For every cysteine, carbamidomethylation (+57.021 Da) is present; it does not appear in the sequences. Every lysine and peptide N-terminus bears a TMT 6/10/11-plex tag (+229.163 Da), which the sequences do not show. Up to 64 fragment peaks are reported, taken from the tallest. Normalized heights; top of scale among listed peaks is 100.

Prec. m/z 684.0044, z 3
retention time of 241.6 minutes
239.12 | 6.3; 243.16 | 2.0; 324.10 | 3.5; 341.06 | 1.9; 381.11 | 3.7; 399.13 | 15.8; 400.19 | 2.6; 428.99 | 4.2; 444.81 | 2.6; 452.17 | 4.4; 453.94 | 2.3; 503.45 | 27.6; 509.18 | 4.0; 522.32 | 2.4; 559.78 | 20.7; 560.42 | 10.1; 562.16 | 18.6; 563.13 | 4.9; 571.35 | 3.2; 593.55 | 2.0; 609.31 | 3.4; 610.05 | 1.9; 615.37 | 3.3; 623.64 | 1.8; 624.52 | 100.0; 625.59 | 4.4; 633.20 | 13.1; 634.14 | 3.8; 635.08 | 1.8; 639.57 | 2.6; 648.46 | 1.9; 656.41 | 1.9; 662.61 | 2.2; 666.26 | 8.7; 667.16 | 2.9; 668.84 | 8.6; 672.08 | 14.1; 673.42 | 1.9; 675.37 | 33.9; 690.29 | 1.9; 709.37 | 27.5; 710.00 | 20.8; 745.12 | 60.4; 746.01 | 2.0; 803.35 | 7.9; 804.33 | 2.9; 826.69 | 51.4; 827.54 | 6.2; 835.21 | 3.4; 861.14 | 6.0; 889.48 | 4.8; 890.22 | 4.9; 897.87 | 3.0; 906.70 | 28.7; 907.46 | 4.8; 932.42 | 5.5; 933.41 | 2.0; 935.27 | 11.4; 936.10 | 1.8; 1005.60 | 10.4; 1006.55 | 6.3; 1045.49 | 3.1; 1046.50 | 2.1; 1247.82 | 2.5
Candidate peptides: {"EYSPSLVLELGAYCGY": "strong"}
Modified residues: only the fixed ones
Precursor mass error: -2.6 ppm
Share of listed intensity explained: 72%
Bond coverage: 11 of 15
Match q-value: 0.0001
Protein match: Catechol O-methyltransferase (Comt, P22734)
Location: 99-114
Observed mass: 2048.991 Da
Specificity: one end was not made by the enzyme
Peak identities: y2 239.12; y3-H2O 381.11; y3 399.13; y3 13C 400.19; b7^2+ 503.45; b2 522.32; b8^2+ 559.78; y4 562.16; y4 13C 563.13; b3 609.31; b9^2+ 624.52; y5 633.20; y5 13C 634.14; b10-H2O^2+ 672.08; y6 690.29; b11^2+ 709.37; b12^2+ 745.12; y7 803.35; y7 13C 804.33; b13^2+ 826.69; b14^2+ 906.70; y8 932.42; y8 13C 933.41; b15^2+ 935.27; b7 1005.60; b7 13C 1006.55; y9 1045.49; y9 13C 1046.50; b9 1247.82

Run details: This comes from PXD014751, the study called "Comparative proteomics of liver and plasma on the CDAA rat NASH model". The origin of the sample is Rattus norvegicus. The sample was digested using trypsin. The fragmentation method was CID, and the measurements were made on Orbitrap Fusion Lumos. Expect fragment mass errors of up to 0.5 m/z.